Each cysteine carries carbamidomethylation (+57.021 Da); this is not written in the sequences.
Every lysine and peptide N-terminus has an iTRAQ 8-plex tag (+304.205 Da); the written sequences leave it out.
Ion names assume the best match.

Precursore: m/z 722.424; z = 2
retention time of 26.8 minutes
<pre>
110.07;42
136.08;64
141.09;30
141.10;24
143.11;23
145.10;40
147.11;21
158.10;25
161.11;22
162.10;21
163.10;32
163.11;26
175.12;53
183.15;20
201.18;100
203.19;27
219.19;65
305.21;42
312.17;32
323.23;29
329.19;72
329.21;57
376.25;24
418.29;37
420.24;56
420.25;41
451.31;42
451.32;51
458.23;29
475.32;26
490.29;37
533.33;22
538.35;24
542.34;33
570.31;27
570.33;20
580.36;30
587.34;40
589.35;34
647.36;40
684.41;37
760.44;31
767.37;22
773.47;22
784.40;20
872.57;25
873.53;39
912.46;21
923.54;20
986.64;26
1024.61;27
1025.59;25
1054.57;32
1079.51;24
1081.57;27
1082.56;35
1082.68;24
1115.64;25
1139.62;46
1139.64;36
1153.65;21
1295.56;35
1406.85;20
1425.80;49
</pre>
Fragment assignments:
175.12  y1
329.19  y3
458.23  y4
684.41  y6
1024.61  y9
420.24  b1
533.33  b2
647.36  b3
760.44  b4
873.53  b5
986.64  b6
312.17  y3-NH3
305.21  tag ion
Rank 1: DLNLIIEPGR
ID confidence: confident, 99%
Theoretical neutral mass: 1442.8400 Da; Share of listed intensity explained: 23%; Backbone bonds with an ion: 8 of 9; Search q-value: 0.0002; Protein match: diaminopimelate decarboxylase (Ahy_A10g047668, A0A445B363); Protein positions: 340-349; Observed mass: 1442.833 Da

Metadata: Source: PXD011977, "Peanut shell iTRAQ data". The sample derives from Arachis hypogaea. Sample conditions: run type: fraction series; material: shell; extract: high-pH reversed-phase peptide fraction; itraq channels: mixed treatment conditions. Digest: trypsin. Note that the instrument was TripleTOF 5600.